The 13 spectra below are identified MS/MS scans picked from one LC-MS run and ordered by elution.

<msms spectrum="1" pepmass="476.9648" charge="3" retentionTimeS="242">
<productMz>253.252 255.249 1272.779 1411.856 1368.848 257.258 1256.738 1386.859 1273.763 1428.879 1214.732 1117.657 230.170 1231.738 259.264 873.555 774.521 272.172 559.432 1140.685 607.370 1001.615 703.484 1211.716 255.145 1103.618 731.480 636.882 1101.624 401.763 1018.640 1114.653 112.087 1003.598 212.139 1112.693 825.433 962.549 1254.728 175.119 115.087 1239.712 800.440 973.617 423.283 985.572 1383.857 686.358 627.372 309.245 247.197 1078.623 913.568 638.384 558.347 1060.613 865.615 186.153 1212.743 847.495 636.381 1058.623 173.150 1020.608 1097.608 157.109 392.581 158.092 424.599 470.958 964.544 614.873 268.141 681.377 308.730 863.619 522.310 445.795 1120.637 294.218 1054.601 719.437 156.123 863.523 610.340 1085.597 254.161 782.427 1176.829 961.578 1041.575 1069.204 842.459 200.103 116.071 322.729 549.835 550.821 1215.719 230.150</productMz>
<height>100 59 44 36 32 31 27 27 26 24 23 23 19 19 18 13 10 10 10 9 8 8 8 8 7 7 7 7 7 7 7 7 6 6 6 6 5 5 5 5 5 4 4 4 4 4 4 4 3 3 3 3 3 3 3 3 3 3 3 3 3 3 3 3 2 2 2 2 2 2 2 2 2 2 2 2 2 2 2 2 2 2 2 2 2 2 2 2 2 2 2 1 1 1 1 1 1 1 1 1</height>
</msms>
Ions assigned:
175.119	y1 +R
272.172	y2 +P
627.372	y5 +AQR
842.459	y8 +GSA
294.218	b1++ +[TMT6plex]-K[TMT6plex]
322.729	b2++ +G
731.480	b3 +S
401.763	b4++ +A
873.555	b5 +A
1001.615	b6 +Q
157.109	y1-H2O
158.092	y1-NH3
254.161	y2-H2O
255.145	y2-NH3
610.340	y5-NH3
681.377	y6-NH3
825.433	y8-NH3
1140.685	b7-NH3
559.432	a1
703.484	a3
973.617	a6
470.958	precursor-H2O+++
1428.879	precursor
112.087	imm(R-NH3)
230.170	intact tag
Best candidate: [TMT6plex]-K[TMT6plex]GSAAQRPR
Assignment confidence: 0.90
Lower-ranked matches: none
PTMs: a TMT 6/10/11-plex tag on the N-terminus and a TMT 6/10/11-plex tag on K1; Explained intensity: 20%; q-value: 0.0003; Measured neutral mass: 1427.873 Da

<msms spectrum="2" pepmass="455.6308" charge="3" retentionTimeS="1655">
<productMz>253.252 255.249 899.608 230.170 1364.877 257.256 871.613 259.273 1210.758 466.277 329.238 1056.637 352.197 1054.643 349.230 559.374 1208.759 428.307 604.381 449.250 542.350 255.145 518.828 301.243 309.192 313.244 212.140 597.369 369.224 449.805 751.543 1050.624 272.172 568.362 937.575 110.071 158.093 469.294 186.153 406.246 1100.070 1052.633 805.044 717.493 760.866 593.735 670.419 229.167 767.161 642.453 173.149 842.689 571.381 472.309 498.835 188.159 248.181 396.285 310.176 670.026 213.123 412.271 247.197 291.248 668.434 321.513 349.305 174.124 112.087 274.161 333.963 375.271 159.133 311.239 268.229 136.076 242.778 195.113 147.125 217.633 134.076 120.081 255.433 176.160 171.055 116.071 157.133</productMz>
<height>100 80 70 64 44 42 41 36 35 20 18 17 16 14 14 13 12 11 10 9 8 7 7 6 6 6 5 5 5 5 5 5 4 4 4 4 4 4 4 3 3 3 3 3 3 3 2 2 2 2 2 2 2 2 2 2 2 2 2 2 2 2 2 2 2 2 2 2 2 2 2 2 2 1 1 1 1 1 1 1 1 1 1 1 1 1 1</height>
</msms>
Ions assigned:
272.172	y2 +PR
369.224	y3 +P
466.277	y4 +P
412.271	y5++ +K[TMT6plex]
937.575	y6 +N
469.294	y6++
518.828	y7++ +V
329.238	b1 +[TMT6plex]-V
428.307	b2 +V
542.350	b3 +N
899.608	b4 +K[TMT6plex]
498.835	b5++ +P
158.093	y1-NH3
255.145	y2-NH3
352.197	y3-NH3
449.250	y4-NH3
301.243	a1
871.613	a4
1364.877	precursor
571.381	int VNK[TMT6plex]
668.434	int VNK[TMT6plex]P
112.087	imm(R-NH3)
230.170	intact tag
Best candidate: [TMT6plex]-VVNK[TMT6plex]PPPR
Assignment confidence: 0.99
Lower-ranked matches: none
PTMs: a TMT 6/10/11-plex tag on the N-terminus and a TMT 6/10/11-plex tag on K4; Explained intensity: 41%; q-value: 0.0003; Measured neutral mass: 1363.871 Da

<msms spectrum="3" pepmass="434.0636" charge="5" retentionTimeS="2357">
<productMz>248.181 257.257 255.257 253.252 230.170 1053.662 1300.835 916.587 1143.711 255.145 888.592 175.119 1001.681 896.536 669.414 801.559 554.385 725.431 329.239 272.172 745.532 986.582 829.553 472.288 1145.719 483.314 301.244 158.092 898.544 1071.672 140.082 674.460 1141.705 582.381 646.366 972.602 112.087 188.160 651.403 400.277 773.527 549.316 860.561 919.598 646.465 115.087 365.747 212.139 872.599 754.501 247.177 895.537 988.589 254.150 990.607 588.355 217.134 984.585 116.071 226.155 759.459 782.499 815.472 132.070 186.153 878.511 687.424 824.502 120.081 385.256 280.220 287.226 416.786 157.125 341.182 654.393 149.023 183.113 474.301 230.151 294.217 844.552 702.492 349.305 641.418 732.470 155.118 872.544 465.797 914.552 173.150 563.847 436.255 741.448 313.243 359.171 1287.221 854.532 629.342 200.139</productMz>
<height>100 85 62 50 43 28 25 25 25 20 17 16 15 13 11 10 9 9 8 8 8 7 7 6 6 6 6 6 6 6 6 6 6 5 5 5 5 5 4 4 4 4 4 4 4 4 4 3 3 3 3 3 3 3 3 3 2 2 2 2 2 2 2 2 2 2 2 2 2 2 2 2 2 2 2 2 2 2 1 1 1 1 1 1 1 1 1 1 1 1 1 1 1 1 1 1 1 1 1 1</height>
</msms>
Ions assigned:
175.119	y1 +R
549.316	y4 +FNL
646.366	y5 +P
294.217	b1++ +[TMT6plex]-K[TMT6plex]
674.460	b2 +S
773.527	b3 +V
860.561	b4 +S
474.301	b5++ +S
158.092	y1-NH3
629.342	y5-NH3
646.465	a2
745.532	a3
112.087	imm(R-NH3)
120.081	imm(F)
230.170	intact tag
Best candidate: [TMT6plex]-K[TMT6plex]SVSSESK[TMT6plex]PFNLR
Assignment confidence: 0.90
Lower-ranked matches: none
PTMs: a TMT 6/10/11-plex tag on the N-terminus, a TMT 6/10/11-plex tag on K1 and a TMT 6/10/11-plex tag on K8; Explained intensity: 13%; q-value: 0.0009; Measured neutral mass: 2165.282 Da

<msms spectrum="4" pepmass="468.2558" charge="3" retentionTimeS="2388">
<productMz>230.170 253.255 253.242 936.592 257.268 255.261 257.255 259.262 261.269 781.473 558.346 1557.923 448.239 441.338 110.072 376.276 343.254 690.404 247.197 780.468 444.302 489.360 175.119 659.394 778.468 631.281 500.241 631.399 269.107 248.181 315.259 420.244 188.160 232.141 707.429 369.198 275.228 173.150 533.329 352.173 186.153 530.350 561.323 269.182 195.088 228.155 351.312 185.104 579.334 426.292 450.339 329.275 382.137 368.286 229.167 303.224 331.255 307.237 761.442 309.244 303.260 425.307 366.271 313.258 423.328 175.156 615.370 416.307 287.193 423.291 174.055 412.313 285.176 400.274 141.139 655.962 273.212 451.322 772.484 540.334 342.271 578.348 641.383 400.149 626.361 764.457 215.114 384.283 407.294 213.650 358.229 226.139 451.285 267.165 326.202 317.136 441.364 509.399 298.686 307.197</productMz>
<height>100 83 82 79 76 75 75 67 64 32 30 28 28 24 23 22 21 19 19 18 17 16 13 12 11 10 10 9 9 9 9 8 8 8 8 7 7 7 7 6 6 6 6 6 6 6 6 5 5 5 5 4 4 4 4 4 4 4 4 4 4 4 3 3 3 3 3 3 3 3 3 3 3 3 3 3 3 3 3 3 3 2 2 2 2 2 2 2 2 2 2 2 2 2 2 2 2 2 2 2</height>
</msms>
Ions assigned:
175.119	y1 +R
232.141	y2 +G
369.198	y3 +H
185.104	y3++
500.241	y4 +M
631.281	y5 +M
343.254	b1 +[TMT6plex]-L
444.302	b2 +T
558.346	b3 +N
659.394	b4 +T
772.484	b5 +L
215.114	y2-NH3
352.173	y3-NH3
426.292	b2-H2O
540.334	b3-H2O
641.383	b4-H2O
315.259	a1
416.307	a2
530.350	a3
631.399	a4
110.072	imm(H)
230.170	intact tag
Best candidate: [TMT6plex]-LTNTLMMHGR
Assignment confidence: 0.90
Lower-ranked matches: none
PTMs: a TMT 6/10/11-plex tag on the N-terminus; Explained intensity: 22%; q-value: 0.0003; Measured neutral mass: 1401.746 Da

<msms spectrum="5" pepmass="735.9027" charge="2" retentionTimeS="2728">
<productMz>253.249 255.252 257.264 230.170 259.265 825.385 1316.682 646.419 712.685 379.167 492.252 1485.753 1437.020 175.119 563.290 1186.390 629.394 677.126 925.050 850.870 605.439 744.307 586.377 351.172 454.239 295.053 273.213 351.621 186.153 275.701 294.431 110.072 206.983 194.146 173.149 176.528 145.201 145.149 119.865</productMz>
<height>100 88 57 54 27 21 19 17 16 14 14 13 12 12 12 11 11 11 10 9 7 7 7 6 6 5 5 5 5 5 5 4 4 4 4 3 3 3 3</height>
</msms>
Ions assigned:
175.119	y1 +R
646.419	y3 +NK[+229.1629]
379.167	b1 +[+229.1629]-C[+45.9877]
492.252	b2 +L
563.290	b3 +A
825.385	b5 +FD
629.394	y3-NH3
351.172	a1
230.170	intact tag
Best candidate: [+229.1629]-C[+45.9877]LAFDNK[+229.1629]R
Assignment confidence: 0.90
Lower-ranked matches: none
Measured neutral mass: 1469.791 Da

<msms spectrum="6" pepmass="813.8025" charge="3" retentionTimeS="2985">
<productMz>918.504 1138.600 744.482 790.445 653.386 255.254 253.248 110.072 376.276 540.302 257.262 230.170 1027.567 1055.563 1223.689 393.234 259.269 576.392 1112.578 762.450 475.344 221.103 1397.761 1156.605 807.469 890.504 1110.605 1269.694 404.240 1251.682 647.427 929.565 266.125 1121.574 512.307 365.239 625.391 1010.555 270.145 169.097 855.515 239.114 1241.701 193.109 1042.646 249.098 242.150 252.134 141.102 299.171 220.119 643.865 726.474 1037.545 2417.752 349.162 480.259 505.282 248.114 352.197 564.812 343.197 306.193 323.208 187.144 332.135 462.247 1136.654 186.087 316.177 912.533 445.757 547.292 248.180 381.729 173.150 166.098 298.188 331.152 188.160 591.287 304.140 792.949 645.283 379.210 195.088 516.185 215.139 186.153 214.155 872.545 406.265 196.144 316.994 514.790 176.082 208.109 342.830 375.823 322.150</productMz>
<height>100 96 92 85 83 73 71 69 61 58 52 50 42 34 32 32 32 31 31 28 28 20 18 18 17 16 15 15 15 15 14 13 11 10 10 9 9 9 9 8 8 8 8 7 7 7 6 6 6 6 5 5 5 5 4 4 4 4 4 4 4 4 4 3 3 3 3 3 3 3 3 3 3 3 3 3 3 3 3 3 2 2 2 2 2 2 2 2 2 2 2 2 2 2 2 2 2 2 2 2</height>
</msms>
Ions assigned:
376.276	y1 +K[TMT6plex]
475.344	y2 +V
576.392	y3 +T
647.427	y4 +A
744.482	y5 +P
872.545	y6 +Q
929.565	y7 +G
1042.646	y8 +L
393.234	b1 +[TMT6plex]-Y
540.302	b2 +F
653.386	b3 +L
790.445	b4 +H
918.504	b5 +Q
1055.563	b6 +H
1156.605	b7 +T
1269.694	b8 +I
1397.761	b9 +Q
726.474	y5-H2O
855.515	y6-NH3
912.533	y7-NH3
1037.545	b6-H2O
1138.600	b7-H2O
1251.682	b8-H2O
365.239	a1
512.307	a2
625.391	a3
762.450	a4
890.504	a5
1027.567	a6
1241.701	a8
141.102	int PA-CO
169.097	int PA
186.087	int GQ
187.144	int TI-CO
214.155	int IQ-CO
215.139	int TI
221.103	int HT-H2O
239.114	int HT
242.150	int IQ
252.134	int PAT-H2O
266.125	int HQ
270.145	int PAT
299.171	int QLG
343.197	int TIQ
352.197	int HTI
379.210	int LHQ
480.259	int QHTI
110.072	imm(H)
230.170	intact tag
Best candidate: [TMT6plex]-YFLHQHTIQLGQPATVK[TMT6plex]
Assignment confidence: 0.99
Lower-ranked matches: none
PTMs: a TMT 6/10/11-plex tag on the N-terminus and a TMT 6/10/11-plex tag on K17; Explained intensity: 71%; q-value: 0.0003; Measured neutral mass: 2438.386 Da

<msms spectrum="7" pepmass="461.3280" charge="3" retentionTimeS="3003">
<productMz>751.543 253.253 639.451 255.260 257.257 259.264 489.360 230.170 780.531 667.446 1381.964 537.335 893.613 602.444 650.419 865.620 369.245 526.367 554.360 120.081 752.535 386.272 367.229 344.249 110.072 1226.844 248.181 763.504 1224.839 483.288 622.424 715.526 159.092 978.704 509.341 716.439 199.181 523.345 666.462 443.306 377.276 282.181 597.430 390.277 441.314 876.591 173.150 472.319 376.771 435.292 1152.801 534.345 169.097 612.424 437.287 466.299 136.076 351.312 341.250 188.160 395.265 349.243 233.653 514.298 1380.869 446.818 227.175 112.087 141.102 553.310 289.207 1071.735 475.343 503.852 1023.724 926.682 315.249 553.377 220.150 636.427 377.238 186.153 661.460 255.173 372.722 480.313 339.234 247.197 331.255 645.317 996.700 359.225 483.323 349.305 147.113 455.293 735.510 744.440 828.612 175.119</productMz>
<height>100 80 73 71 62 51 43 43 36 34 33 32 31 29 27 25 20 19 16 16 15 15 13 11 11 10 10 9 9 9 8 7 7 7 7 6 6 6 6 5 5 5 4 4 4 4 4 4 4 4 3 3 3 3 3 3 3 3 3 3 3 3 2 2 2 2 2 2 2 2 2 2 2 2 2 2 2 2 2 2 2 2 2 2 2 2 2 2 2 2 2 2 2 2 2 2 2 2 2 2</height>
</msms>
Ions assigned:
489.360	y2 +IK[TMT6plex]
602.444	y3 +L
715.526	y4 +I
828.612	y5 +L
996.700	y7 +PA
386.272	b1 +[TMT6plex]-R
483.323	b2 +P
554.360	b3 +A
667.446	b4 +L
780.531	b5 +I
893.613	b6 +L
503.852	b7++ +I
466.299	b2-NH3
233.653	b2-NH3++
537.335	b3-NH3
650.419	b4-NH3
763.504	b5-NH3
876.591	b6-NH3
526.367	a3
639.451	a4
752.535	a5
865.620	a6
1381.964	precursor
282.181	int PAL
395.265	int PALI
112.087	imm(R-NH3)
230.170	intact tag
Best candidate: [TMT6plex]-RPALILIK[TMT6plex]
Assignment confidence: 0.99
Lower-ranked matches: none
PTMs: a TMT 6/10/11-plex tag on the N-terminus and a TMT 6/10/11-plex tag on K8; Explained intensity: 44%; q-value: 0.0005; Measured neutral mass: 1380.962 Da

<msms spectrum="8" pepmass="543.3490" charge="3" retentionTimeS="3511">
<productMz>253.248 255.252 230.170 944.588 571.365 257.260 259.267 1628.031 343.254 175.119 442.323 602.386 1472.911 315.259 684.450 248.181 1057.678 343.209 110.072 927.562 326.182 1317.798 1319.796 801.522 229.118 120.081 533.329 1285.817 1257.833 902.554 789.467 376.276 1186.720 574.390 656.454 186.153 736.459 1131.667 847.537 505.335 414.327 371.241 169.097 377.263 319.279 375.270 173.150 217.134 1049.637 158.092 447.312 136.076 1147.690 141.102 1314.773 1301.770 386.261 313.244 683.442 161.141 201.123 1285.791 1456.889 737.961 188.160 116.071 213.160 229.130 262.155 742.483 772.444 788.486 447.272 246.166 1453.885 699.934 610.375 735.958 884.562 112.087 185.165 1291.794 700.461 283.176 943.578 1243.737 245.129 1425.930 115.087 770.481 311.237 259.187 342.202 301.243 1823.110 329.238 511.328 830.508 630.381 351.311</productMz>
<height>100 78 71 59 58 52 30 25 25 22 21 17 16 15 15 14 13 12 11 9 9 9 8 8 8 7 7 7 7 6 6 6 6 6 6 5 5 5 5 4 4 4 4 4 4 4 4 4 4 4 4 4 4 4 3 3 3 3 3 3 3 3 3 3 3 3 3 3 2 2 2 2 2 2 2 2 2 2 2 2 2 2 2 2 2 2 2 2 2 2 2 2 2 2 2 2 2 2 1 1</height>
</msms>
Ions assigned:
175.119	y1 +R
343.209	y3 +PA
700.461	y4 +K[TMT6plex]
847.537	y5 +F
944.588	y6 +P
1057.678	y7 +I
1186.720	y8 +E
1285.791	y9 +V
343.254	b1 +[TMT6plex]-L
442.323	b2 +V
571.365	b3 +E
684.450	b4 +I
1285.817	b7 +PFK[TMT6plex]
158.092	y1-NH3
229.130	y2-NH3
326.182	y3-NH3
683.442	y4-NH3
830.508	y5-NH3
927.562	y6-NH3
315.259	a1
414.327	a2
656.454	a4
1257.833	a7
1628.031	precursor
342.202	int VEI
602.386	int PFK[TMT6plex]
770.481	int PFK[TMT6plex]PA
112.087	imm(R-NH3)
120.081	imm(F)
230.170	intact tag
Best candidate: [TMT6plex]-LVEIPFK[TMT6plex]PAR
Assignment confidence: 0.99
Lower-ranked matches: none
PTMs: a TMT 6/10/11-plex tag on the N-terminus and a TMT 6/10/11-plex tag on K7; Explained intensity: 45%; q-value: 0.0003; Measured neutral mass: 1627.025 Da

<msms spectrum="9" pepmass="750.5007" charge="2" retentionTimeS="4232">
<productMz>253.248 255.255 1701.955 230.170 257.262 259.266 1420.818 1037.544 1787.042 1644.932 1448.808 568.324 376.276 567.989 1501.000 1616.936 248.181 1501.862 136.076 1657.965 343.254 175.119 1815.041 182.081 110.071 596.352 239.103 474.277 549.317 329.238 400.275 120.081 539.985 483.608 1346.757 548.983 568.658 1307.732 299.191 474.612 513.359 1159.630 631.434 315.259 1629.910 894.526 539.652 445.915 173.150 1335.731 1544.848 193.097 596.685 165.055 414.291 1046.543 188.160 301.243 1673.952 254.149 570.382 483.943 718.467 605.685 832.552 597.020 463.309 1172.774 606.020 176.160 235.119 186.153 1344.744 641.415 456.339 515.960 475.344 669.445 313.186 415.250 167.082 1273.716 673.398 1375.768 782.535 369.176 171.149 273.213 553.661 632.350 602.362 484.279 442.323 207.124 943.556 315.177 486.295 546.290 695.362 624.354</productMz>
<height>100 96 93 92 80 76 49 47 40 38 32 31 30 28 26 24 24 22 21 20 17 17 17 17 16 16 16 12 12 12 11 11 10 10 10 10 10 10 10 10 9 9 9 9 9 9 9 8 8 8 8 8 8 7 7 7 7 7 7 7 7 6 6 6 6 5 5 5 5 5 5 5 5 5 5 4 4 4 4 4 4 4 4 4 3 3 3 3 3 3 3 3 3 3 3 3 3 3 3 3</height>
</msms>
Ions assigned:
376.276	y1 +K[TMT6plex]
475.344	y2 +V
631.434	y4 +GV
718.467	y5 +S
329.238	b1 +[TMT6plex]-V
400.275	b2 +A
513.359	b3 +L
570.382	b4 +G
669.445	b5 +V
782.535	b6 +L
301.243	a1
230.170	intact tag
Best candidate: [TMT6plex]-VALGVLSGVVK[TMT6plex]
Assignment confidence: 0.90
Lower-ranked matches: none
PTMs: a TMT 6/10/11-plex tag on the N-terminus and a TMT 6/10/11-plex tag on K11; Explained intensity: 13%; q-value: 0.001; Measured neutral mass: 1498.987 Da

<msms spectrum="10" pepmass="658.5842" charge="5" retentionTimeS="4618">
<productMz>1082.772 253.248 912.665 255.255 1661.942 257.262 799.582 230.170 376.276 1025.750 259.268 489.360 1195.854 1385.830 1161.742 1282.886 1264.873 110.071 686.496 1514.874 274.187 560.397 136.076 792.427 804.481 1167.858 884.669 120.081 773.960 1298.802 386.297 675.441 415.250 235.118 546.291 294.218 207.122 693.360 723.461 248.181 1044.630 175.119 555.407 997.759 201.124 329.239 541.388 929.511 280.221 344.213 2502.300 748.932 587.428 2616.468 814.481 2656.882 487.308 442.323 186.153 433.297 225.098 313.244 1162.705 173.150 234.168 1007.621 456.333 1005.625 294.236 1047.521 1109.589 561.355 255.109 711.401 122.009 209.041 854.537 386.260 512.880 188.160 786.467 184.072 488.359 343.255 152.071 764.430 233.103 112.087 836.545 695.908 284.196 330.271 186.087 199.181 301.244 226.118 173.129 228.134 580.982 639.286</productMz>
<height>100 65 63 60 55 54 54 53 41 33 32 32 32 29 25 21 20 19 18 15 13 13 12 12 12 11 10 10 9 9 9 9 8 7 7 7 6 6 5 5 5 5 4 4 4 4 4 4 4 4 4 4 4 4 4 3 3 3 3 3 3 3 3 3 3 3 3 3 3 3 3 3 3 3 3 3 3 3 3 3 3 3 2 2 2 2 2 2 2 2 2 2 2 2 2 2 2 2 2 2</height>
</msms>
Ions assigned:
376.276	y1 +K[+229.1629]
489.360	y2 +I
675.441	y3 +W
804.481	y4 +E
1161.742	y5 +K[+229.1629]
1298.802	y6 +H
1385.830	y7 +S
1514.874	y8 +E
814.481	y9++ +L
929.511	y11++ +DD
1047.521	y13++ +SC[+45.9877]
587.428	b1 +[+229.1629]-K[+229.1629]
294.218	b1++
686.496	b2 +V
799.582	b3 +L
912.665	b4 +L
1025.750	b5 +L
1082.772	b6 +G
1195.854	b7 +L
1282.886	b8 +S
773.960	b10++ +C[+45.9877]D
1661.942	b11 +D
786.467	y4-H2O
748.932	y8-H2O++
1264.873	b8-H2O
884.669	a4
997.759	a5
1167.858	a7
173.129	int LS-CO
201.124	int LS
225.098	int SH
284.196	int LLG
487.308	int K[+229.1629]E
711.401	int ESHK[+229.1629]
110.071	imm(H)
230.170	intact tag
Best candidate: [+229.1629]-K[+229.1629]VLLLGLSC[+45.9877]DDLESHK[+229.1629]EWIK[+229.1629]
Assignment confidence: 0.90
Lower-ranked matches: none
Measured neutral mass: 3287.885 Da

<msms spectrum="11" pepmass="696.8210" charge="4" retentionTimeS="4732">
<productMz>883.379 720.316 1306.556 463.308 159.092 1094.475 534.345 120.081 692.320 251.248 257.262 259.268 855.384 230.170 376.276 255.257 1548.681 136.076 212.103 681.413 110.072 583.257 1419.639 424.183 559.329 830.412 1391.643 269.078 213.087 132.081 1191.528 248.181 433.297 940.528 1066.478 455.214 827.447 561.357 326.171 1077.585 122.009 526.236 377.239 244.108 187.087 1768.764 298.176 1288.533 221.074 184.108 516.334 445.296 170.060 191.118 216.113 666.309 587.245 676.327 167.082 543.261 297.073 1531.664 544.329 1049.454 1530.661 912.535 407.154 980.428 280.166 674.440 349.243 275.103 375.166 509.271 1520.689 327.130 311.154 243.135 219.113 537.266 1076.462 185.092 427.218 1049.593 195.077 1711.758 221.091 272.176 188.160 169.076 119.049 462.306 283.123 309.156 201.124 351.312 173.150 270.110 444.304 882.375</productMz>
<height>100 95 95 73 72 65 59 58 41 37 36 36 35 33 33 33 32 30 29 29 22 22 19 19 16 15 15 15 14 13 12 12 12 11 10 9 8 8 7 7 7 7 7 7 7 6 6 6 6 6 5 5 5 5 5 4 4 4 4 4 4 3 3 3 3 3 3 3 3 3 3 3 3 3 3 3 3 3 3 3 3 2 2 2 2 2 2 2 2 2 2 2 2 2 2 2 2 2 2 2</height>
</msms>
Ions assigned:
376.276	y1 +K[+229.1629]
463.308	y2 +S
534.345	y3 +A
681.413	y4 +F
830.412	y5 +C[+45.9877]
377.239	b1 +[+229.1629]-F
526.236	b2 +C[+45.9877]
583.257	b3 +G
720.316	b4 +H
883.379	b5 +Y
980.428	b6 +P
1094.475	b7 +N
1191.528	b8 +P
1306.556	b9 +D
1419.639	b10 +I
1548.681	b11 +E
1711.758	b12 +Y
1768.764	b13 +G
445.296	y2-H2O
516.334	y3-H2O
1076.462	b7-H2O
1288.533	b9-H2O
1530.661	b11-H2O
1531.664	b11-NH3
349.243	a1
855.384	a5
1066.478	a7
1391.643	a10
1520.689	a11
692.320	precursor-H2O++++
184.108	int PN-CO
185.092	int PD-CO
191.118	int FA-CO
212.103	int PN
213.087	int PD
216.113	int GW-CO
219.113	int FA
221.091	int YG
243.135	int IE
244.108	int GW
269.078	int C[+45.9877]F-CO
297.073	int C[+45.9877]F
309.156	int PNP
326.171	int PDI
327.130	int NPD
375.166	int YPN
424.183	int PNPD
455.214	int PDIE
537.266	int PNPDI
666.309	int PNPDIE
110.072	imm(H)
120.081	imm(F)
136.076	imm(Y)
159.092	imm(W)
230.170	intact tag
Best candidate: [+229.1629]-FC[+45.9877]GHYPNPDIEYGWC[+45.9877]FASK[+229.1629]
Assignment confidence: 0.90
Lower-ranked matches: none
Measured neutral mass: 2783.255 Da

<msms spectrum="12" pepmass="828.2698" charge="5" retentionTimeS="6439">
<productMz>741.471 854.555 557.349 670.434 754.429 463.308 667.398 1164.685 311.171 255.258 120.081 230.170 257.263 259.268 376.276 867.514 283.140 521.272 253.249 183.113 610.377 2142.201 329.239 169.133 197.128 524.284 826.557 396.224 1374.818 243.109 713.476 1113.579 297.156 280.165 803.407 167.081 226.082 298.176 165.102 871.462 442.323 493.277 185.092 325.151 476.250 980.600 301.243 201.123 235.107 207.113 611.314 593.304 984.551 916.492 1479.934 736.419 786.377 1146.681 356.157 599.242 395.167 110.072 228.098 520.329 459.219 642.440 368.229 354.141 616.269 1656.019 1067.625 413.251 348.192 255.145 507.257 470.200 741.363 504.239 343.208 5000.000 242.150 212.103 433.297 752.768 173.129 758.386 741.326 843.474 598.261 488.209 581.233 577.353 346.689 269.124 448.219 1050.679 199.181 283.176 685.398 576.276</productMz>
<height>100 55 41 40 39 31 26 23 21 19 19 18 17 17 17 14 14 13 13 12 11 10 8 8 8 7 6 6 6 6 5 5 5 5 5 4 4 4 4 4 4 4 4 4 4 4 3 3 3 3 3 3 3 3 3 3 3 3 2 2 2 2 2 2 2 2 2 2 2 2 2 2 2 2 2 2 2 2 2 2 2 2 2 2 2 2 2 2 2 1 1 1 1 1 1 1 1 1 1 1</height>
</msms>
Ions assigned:
376.276	y1 +K[TMT6plex]
463.308	y2 +S
610.377	y3 +F
667.398	y4 +G
754.429	y5 +S
867.514	y6 +L
980.600	y7 +I
1067.625	y8 +S
329.239	b1 +[TMT6plex]-V
442.323	b2 +L
557.349	b3 +D
670.434	b4 +L
741.471	b5 +A
854.555	b6 +I
1050.679	b8 +PV
736.419	y5-H2O
301.243	a1
642.440	a4
713.476	a5
826.557	a6
169.133	int PV-CO
173.129	int SI-CO
183.113	int SI-H2O
197.128	int PV
201.123	int SI
207.113	int SF-CO
235.107	int SF
242.150	int QI
243.109	int NQ
269.124	int PGN
283.140	int PGQ
311.171	int PVN
348.192	int SFL
396.224	int PGQI
476.250	int IQSF
524.284	int PGQIQ
611.314	int PGQIQS
120.081	imm(F)
230.170	intact tag
Best candidate: [TMT6plex]-VLDLAIPVNRPGQIQSFLLPGNQNQQSILSGFSK[TMT6plex]
Assignment confidence: 0.90
Lower-ranked matches: none
PTMs: a TMT 6/10/11-plex tag on the N-terminus and a TMT 6/10/11-plex tag on K34; Explained intensity: 69%; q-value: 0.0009; Measured neutral mass: 4136.313 Da

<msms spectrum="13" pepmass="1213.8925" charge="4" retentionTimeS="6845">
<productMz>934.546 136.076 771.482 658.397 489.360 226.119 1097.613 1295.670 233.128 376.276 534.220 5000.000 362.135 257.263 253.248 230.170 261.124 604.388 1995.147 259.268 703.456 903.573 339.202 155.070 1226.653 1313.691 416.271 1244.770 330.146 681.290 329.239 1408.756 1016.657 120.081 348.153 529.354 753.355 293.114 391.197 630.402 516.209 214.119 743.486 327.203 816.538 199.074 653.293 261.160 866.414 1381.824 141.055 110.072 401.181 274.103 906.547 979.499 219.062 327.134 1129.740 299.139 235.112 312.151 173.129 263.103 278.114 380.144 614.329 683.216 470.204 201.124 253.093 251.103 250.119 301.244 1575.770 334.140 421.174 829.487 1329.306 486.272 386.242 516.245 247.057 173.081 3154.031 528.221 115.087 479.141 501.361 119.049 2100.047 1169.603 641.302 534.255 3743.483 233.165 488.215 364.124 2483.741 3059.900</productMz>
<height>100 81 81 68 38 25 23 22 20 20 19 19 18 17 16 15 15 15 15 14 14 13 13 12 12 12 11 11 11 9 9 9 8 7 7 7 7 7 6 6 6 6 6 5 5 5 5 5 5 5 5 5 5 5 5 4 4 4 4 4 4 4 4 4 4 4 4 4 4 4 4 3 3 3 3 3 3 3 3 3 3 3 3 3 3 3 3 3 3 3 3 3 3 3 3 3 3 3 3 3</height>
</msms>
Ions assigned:
376.276	y1 +K[+229.1629]
489.360	y2 +L
604.388	y3 +D
703.456	y4 +V
816.538	y5 +I
903.573	y6 +S
1016.657	y7 +L
1129.740	y8 +L
1244.770	y9 +D
1381.824	y10 +H
1995.147	y15
329.239	b1 +[+229.1629]-V
416.271	b2 +S
529.354	b3 +L
658.397	b4 +E
771.482	b5 +L
934.546	b6 +Y
1097.613	b7 +Y
1226.653	b8 +E
1313.691	b9 +S
1575.770	b11 +LC[+45.9877]
1295.670	b9-H2O
1408.756	b10-H2O
301.244	a1
501.361	a3
630.402	a4
743.486	a5
906.547	a6
173.129	int SL-CO
201.124	int SL
214.119	int VN
219.062	int C[+45.9877]P-CO
226.119	int PQ
233.128	int PY-CO
233.165	int FI-CO
247.057	int C[+45.9877]P
250.119	int NY-CO
251.103	int YS
253.093	int HD
261.124	int PY
261.160	int FI
263.103	int DF
274.103	int SAD
278.114	int NY
293.114	int YE
299.139	int YY-CO
327.134	int YY
327.203	int IVN
330.146	int PYS-H2O
334.140	int ADF
339.202	int LPQ
348.153	int PYS
362.135	int YES-H2O
380.144	int YES
391.197	int NYL
421.174	int SADF
486.272	int PQIF
528.221	int FQHD
534.220	int PYSAD
614.329	int PQIFQ
681.290	int PYSADF
110.072	imm(H)
120.081	imm(F)
136.076	imm(Y)
230.170	intact tag
Best candidate: [+229.1629]-VSLELYYESLC[+45.9877]PYSADFIVNYLPQIFQHDLLSIVDLK[+229.1629]
Assignment confidence: 0.90
Lower-ranked matches: none
Measured neutral mass: 4851.541 Da

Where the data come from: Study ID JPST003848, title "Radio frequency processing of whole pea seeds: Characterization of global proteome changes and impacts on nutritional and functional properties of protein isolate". The sample material stems from Lathyrus oleraceus subsp. oleraceus. Protein isolate from pea seeds, TMT labelling, fractionation into 8 fractions per plex, LC-MS/MS on Q Exactive. Recorded for this sample: material: seed protein isolate. The proteins were cleaved with trypsin. Instrument = Q Exactive.